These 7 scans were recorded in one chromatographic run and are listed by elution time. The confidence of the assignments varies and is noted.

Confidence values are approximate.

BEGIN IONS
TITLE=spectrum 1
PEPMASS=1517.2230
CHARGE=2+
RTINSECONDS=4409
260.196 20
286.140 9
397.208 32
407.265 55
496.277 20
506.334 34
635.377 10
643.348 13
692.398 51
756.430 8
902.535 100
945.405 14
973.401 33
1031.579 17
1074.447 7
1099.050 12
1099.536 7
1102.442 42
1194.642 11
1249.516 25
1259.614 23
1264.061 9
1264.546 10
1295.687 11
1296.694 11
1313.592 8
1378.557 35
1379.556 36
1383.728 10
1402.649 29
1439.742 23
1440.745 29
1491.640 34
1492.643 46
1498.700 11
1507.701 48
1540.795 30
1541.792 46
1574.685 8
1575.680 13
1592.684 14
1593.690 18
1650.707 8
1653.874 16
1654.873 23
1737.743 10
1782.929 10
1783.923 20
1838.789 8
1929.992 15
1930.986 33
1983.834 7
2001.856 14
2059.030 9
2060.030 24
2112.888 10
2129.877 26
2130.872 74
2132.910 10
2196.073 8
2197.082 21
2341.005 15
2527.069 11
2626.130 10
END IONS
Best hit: VEGNDSSFHEFEITGSTYEPIGEVFLK via the M+2 peak
Assignment confidence: very high
Modifications: none
Theoretical neutral mass: 3030.4135 Da
Taxon: Psylliodes chrysocephalus
Peak labels: 260.196 -> y2+, 286.140 -> b3+, 397.208 -> int(EPIG), 407.265 -> y3+, 496.277 -> int(PIGEV), 506.334 -> y4+, 635.377 -> y5+, 643.348 -> int(PIGEVF), 692.398 -> y6+, 902.535 -> y8+, 945.405 -> a9+, 973.401 -> b9+, 1031.579 -> y9+, 1074.447 -> a10+, 1102.442 -> b10+, 1194.642 -> y10+, 1249.516 -> b11+, 1295.687 -> y11+, 1296.694 -> y11+ M+1, 1378.557 -> b12+, 1379.556 -> b12+ M+1, 1439.742 -> y13+, 1440.745 -> y13+ M+1, 1491.640 -> b13+, 1492.643 -> b13+ M+1, 1507.701 -> precursor-NH3++, 1540.795 -> y14+, 1541.792 -> y14+ M+1, 1574.685 -> b14-H2O+, 1575.680 -> b14-H2O+ M+1, 1592.684 -> b14+, 1593.690 -> b14+ M+1, 1653.874 -> y15+, 1654.873 -> y15+ M+1, 1782.929 -> y16+, 1783.923 -> y16+ M+1, 1929.992 -> y17+, 1930.986 -> y17+ M+1, 1983.834 -> b18-NH3+, 2059.030 -> y18+, 2060.030 -> y18+ M+1, 2129.877 -> b19+, 2130.872 -> b19+ M+1, 2196.073 -> y19+, 2197.082 -> y19+ M+1

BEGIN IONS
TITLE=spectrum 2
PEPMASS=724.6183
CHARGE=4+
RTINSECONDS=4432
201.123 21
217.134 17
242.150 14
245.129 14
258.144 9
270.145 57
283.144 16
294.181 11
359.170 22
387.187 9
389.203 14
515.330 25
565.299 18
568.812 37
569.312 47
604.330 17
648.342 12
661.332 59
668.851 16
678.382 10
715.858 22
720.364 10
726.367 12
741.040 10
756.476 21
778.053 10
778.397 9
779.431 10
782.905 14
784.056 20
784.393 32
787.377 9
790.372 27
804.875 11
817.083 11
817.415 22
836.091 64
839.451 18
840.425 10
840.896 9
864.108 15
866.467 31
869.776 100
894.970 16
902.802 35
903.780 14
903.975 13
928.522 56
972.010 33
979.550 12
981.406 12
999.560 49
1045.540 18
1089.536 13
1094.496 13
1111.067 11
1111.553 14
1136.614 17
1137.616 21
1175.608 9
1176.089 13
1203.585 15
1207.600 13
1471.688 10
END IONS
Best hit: STVTGVEMFHQLLDEAHAGDQIGALVR via the M+1 peak
Assignment confidence: very high
Modifications: none
Theoretical neutral mass: 2893.4392 Da
Taxon: Psylliodes chrysocephalus
Peak labels: 201.123 -> int(TV), 242.150 -> int(QL), 258.144 -> int(VTG), 270.145 -> b3-H2O+, 387.187 -> int(TGVE), 389.203 -> b4+, 515.330 -> y5+, 568.812 -> y11++, 569.312 -> y11++ M+1, 604.330 -> y12++, 648.342 -> y18+++, 668.851 -> y13++, 726.367 -> y14++, 741.040 -> y20+++, 756.476 -> y7+, 782.905 -> y15++, 784.056 -> y21+++, 784.393 -> y21+++ M+1, 817.083 -> y22+++, 817.415 -> y22+++ M+1, 836.091 -> y23+++, 839.451 -> y16++, 869.776 -> y24+++, 894.970 -> y17-NH3++, 902.802 -> y25+++, 928.522 -> y9+, 972.010 -> y18++, 999.560 -> y10+, 1045.540 -> y19++, 1111.067 -> y20++, 1136.614 -> y11+, 1137.616 -> y11+ M+1

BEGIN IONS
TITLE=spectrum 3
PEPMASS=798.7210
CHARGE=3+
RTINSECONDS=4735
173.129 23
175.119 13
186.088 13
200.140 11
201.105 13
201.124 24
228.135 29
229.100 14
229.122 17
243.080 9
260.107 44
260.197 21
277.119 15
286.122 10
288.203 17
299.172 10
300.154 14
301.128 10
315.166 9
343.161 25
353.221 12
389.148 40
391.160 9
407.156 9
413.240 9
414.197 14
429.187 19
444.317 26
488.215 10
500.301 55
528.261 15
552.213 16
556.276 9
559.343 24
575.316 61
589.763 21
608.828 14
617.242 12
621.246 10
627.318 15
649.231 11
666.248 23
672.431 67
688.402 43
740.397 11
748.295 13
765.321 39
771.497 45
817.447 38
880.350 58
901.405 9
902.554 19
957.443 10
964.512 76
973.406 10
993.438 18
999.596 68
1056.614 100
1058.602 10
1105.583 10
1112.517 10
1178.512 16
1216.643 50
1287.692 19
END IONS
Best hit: MQEYNVDLNAC(+57.02)GPMVLDALIK
Assignment confidence: very high
Modifications: carbamidomethylation on C11
Theoretical neutral mass: 2393.1429 Da
Error: -0.7 ppm
Taxon: Psylliodes chrysocephalus
Peak labels: 186.088 -> int(NA), 200.140 -> int(LN-CO), 201.105 -> int(PM-CO), 228.135 -> int(LN), 229.100 -> int(PM), 243.080 -> b2-NH3+, 260.107 -> b2+, 260.197 -> y2+, 286.122 -> int(GPM), 299.172 -> int(LNA), 300.154 -> int(LDA), 343.161 -> int(DLN), 389.148 -> b3+, 407.156 -> int(EYN), 413.240 -> int(LDAL), 414.197 -> int(DLNA), 444.317 -> y4+, 500.301 -> y9++, 552.213 -> b4+, 559.343 -> y5+, 608.828 -> y11++, 627.318 -> int(PMVLDA), 649.231 -> b5-NH3+, 666.248 -> b5+, 672.431 -> y6+, 748.295 -> b6-NH3+, 765.321 -> b6+, 771.497 -> y7+, 880.350 -> b7+, 902.554 -> y8+, 993.438 -> b8+, 999.596 -> y9+, 1056.614 -> y10+, 1178.512 -> b10+, 1216.643 -> y11+, 1287.692 -> y12+

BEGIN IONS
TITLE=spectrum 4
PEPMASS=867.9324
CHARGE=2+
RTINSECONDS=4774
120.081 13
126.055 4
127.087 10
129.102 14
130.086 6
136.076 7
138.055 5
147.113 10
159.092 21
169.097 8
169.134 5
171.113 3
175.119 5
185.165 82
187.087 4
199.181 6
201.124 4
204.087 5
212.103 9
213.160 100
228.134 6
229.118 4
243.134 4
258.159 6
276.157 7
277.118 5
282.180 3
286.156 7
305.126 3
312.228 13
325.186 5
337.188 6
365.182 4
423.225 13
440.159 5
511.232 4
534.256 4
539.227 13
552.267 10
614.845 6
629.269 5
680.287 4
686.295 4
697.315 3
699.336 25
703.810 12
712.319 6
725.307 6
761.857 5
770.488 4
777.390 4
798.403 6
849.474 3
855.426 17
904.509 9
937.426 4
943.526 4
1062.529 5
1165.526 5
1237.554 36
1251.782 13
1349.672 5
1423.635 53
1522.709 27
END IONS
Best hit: VIVWN(-17.03)GPMGVFEFEK
Assignment confidence: moderate
Peak labels: 120.081 -> F immonium, 129.102 -> y1-H2O+, 130.086 -> y1-NH3+, 147.113 -> y1+, 159.092 -> W immonium, 185.165 -> a2+, 213.160 -> b2+, 258.159 -> int(VW-CO), 276.157 -> y2+, 277.118 -> int(FE), 286.156 -> int(VW), 312.228 -> b3+, 423.225 -> y3+, 534.256 -> y4-H2O+, 552.267 -> y4+, 699.336 -> y5+, 703.810 -> y12-NH3++, 712.319 -> y12++, 761.857 -> y13++, 798.403 -> y6+, 855.426 -> y7+, 1237.554 -> y11+, 1423.635 -> y12+, 1522.709 -> y13+

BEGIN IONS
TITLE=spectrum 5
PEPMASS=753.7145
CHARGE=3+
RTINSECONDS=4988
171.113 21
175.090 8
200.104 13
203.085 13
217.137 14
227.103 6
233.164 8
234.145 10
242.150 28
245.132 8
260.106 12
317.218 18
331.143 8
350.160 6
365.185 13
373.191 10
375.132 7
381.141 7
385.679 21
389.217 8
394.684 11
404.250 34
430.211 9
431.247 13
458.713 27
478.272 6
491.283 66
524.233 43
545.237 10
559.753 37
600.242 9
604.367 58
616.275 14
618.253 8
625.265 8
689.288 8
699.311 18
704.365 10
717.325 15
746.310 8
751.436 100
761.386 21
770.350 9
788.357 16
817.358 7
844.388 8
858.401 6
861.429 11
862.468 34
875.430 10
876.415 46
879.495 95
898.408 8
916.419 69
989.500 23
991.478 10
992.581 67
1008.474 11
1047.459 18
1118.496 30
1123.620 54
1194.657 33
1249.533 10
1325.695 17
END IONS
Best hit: VAMQDATAQMAM(+15.99)LQFISSGLK via the M+2 peak
Assignment confidence: moderate
Other candidates: VAMQDATAQM(+15.99)AMLQFISSGLK via the M+2 peak [very low]
The site of the modification is ambiguous.
Taxon: Psylliodes chrysocephalus
Peak labels for the first candidate: 171.113 -> b2+, 175.090 -> int(AM-CO), 200.104 -> int(AQ), 203.085 -> int(AM), 242.150 -> int(LQ), 260.106 -> int(MQ), 317.218 -> y3+, 331.143 -> int(AMQ), 375.132 -> int(MQD), 389.217 -> int(LQF), 404.250 -> y4+, 430.211 -> b4+, 431.247 -> y8-H2O++, 491.283 -> y5+, 545.237 -> b5+, 604.367 -> y6+, 616.275 -> b6+, 699.311 -> b7-H2O+, 717.325 -> b7+, 751.436 -> y7+, 770.350 -> b8-H2O+, 788.357 -> b8+, 862.468 -> y8-NH3+, 879.495 -> y8+, 898.408 -> b9-H2O+, 916.419 -> b9+, 992.581 -> y9+, 1047.459 -> b10+, 1118.496 -> b11+

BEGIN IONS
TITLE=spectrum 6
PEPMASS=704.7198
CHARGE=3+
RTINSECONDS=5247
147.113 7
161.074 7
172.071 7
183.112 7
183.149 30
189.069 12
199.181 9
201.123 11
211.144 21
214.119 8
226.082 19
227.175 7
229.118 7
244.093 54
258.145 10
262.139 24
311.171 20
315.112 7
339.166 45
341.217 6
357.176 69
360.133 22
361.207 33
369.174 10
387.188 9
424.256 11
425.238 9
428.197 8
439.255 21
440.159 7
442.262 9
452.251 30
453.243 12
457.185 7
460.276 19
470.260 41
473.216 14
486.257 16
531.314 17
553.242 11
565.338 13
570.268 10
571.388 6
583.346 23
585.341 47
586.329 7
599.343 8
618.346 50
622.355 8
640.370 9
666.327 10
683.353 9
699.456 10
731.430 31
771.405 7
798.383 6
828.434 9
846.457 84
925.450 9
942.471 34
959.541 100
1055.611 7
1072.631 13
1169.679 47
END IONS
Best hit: ENLLIGMGNPLLDISAVVDK via the M+1 peak
Assignment confidence: very high
Modifications: none
Theoretical neutral mass: 2110.1344 Da
Taxon: Psylliodes chrysocephalus
Peak labels: 147.113 -> y1+, 161.074 -> int(GM-CO), 172.071 -> int(GN), 183.112 -> int(IS-H2O), 183.149 -> int(PL-CO), 189.069 -> int(GM), 199.181 -> int(LL-CO), 201.123 -> int(IS), 211.144 -> int(PL), 226.082 -> b2-H2O+, 227.175 -> int(LL), 229.118 -> int(LD), 244.093 -> b2+, 258.145 -> int(SAV), 262.139 -> y2+, 339.166 -> b3-H2O+, 341.217 -> int(NLL), 357.176 -> b3+, 360.133 -> int(GMGN), 361.207 -> y3+, 387.188 -> int(DISA), 439.255 -> int(PLLD), 442.262 -> y4-H2O+, 452.251 -> b4-H2O+, 460.276 -> y4+, 470.260 -> b4+, 531.314 -> y5+, 565.338 -> b5-H2O+, 583.346 -> b5+, 585.341 -> y11++, 618.346 -> y6+, 622.355 -> b6-H2O+, 640.370 -> b6+, 731.430 -> y7+, 771.405 -> b7+, 828.434 -> b8+, 846.457 -> y8+, 925.450 -> b9-NH3+, 942.471 -> b9+, 959.541 -> y9+, 1072.631 -> y10+, 1169.679 -> y11+

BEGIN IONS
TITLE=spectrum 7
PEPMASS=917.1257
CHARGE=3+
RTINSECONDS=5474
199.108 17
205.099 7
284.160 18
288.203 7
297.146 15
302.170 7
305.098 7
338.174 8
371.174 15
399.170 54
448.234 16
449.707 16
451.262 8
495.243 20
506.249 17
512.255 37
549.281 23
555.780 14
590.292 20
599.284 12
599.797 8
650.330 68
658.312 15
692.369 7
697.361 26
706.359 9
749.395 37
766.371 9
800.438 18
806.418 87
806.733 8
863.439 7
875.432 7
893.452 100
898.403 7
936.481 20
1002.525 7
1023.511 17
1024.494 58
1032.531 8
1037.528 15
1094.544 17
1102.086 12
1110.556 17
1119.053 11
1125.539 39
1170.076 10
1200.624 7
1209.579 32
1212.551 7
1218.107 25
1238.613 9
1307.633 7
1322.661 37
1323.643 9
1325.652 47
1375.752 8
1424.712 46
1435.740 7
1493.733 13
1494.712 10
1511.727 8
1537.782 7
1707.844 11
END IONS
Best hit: VPNP(+15.99)SYGDLNHLVSLTMSGVTTC(+57.02)LR via the M+2 peak
Assignment confidence: low
Other candidates: VP(+15.99)NPSYGDLNHLVSLTMSGVTTC(+57.02)LR via the M+2 peak [low]
The site of the modification is ambiguous.
Taxon: Psylliodes chrysocephalus
Peak labels for the first candidate: 284.160 -> int(SLT-H2O), 288.203 -> y2+, 302.170 -> int(SLT), 448.234 -> y3+, 549.281 -> y4+, 650.330 -> y5+, 749.395 -> y6+, 806.418 -> y7+, 875.432 -> y8-H2O+, 893.452 -> y8+, 1024.494 -> y9+, 1037.528 -> y19++, 1110.556 -> y20-NH3++, 1119.053 -> y20++, 1125.539 -> y10+, 1238.613 -> y11+, 1307.633 -> y12-H2O+, 1323.643 -> b12+, 1325.652 -> y12+, 1424.712 -> y13+

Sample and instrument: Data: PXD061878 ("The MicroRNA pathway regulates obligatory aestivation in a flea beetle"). Sample: Psylliodes chrysocephalus. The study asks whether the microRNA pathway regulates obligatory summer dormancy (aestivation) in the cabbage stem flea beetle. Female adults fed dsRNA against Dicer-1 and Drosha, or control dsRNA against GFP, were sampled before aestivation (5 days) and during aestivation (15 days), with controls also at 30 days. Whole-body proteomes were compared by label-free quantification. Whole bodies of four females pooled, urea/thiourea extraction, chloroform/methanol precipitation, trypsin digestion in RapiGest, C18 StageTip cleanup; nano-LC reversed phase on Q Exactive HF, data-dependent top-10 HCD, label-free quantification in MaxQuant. The proteins were cleaved with trypsin. The peptide ions were fragmented by HCD.